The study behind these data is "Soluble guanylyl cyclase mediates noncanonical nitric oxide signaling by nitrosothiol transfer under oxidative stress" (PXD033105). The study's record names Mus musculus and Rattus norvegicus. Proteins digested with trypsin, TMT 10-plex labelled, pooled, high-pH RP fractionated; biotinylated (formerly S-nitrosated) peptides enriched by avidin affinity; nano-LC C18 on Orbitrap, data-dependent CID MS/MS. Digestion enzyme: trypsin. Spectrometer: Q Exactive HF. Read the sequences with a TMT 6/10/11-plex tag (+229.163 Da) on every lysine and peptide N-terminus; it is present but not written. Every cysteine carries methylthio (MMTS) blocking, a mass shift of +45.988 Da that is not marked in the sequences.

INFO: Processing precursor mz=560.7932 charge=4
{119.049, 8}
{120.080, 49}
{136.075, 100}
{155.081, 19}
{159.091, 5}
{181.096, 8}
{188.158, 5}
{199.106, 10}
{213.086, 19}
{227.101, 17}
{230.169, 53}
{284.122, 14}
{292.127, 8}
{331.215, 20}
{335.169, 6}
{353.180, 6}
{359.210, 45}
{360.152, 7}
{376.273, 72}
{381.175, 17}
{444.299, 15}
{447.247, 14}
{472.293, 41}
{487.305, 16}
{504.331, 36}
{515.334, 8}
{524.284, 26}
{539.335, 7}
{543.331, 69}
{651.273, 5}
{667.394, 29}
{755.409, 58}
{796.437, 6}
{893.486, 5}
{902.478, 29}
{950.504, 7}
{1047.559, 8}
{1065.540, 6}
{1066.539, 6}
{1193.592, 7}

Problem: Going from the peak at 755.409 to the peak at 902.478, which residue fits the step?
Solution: The spacing of 147.069 matches phenylalanine (F), whose residue mass is 147.068.

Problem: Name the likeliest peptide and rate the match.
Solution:
1. ELAPDFYQPGPEYQK (99%)

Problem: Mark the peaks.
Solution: 376.273 y1; 504.331 y2; 667.394 y3; 796.437 y4; 893.486 y5; 447.247 y5^2+; 950.504 y6; 1047.559 y7; 524.284 y7^2+; 359.210 b1; 472.293 b2; 543.331 b3; 755.409 b5; 902.478 b6; 1065.540 b7; 1193.592 b8; 487.305 y2-NH3; 331.215 a1; 444.299 a2; 515.334 a3; 155.081 internal PG; 199.106 internal PE-CO; 213.086 internal PD; 227.101 internal PE; 284.122 internal APD; 292.127 internal YQ; 360.152 internal PDF; 381.175 internal PGPE; 651.273 internal PDFYQ; 120.080 Imm-F; 136.075 Imm-Y; 230.169 tag ion; 1066.539 b7 isotope

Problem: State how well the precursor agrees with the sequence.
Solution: Calculated m/z: 560.7964; error: -5.8 ppm.

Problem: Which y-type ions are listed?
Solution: y1, y2, y3, y4, y5, y6 and y7.

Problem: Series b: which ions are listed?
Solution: b1, b2, b3, b5, b6, b7 and b8.